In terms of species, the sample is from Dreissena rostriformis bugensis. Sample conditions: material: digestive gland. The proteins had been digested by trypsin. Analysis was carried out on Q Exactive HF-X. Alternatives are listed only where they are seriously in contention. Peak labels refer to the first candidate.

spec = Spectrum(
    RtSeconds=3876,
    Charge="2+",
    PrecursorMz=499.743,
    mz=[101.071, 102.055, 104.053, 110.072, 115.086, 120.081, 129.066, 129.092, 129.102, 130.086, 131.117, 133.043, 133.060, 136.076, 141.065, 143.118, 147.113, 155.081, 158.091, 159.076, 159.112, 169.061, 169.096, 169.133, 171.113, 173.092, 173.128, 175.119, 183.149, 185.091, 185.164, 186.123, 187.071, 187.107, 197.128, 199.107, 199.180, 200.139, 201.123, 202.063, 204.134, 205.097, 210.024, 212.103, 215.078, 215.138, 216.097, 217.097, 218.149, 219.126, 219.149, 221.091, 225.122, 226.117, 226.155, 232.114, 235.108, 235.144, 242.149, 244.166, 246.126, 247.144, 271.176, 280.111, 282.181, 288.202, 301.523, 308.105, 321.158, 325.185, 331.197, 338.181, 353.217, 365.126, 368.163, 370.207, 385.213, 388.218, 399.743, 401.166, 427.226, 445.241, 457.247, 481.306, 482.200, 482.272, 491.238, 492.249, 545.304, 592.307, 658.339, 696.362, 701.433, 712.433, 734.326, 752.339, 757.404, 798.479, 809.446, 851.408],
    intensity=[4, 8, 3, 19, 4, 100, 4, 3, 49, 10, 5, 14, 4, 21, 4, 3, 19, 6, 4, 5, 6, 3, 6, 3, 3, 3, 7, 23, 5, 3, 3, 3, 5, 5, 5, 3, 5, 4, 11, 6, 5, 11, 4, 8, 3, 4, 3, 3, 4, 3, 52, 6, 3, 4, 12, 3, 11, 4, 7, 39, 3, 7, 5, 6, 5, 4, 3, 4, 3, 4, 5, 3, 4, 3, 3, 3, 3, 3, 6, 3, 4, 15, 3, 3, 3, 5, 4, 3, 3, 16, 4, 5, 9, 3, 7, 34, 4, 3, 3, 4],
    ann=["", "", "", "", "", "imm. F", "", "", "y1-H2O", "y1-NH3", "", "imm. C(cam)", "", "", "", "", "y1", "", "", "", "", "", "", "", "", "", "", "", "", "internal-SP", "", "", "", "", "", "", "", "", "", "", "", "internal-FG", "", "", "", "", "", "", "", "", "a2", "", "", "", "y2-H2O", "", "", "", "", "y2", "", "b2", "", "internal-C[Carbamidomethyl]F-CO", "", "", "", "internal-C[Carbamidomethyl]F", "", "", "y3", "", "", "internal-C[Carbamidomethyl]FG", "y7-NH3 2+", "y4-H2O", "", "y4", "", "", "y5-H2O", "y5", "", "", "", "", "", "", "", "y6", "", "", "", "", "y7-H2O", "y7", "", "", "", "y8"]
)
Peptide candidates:
#1 FVC[Carbamidomethyl]FGGSPK [confident, 99%]
PTMs: carbamidomethylation on C3
Matched intensity: 53%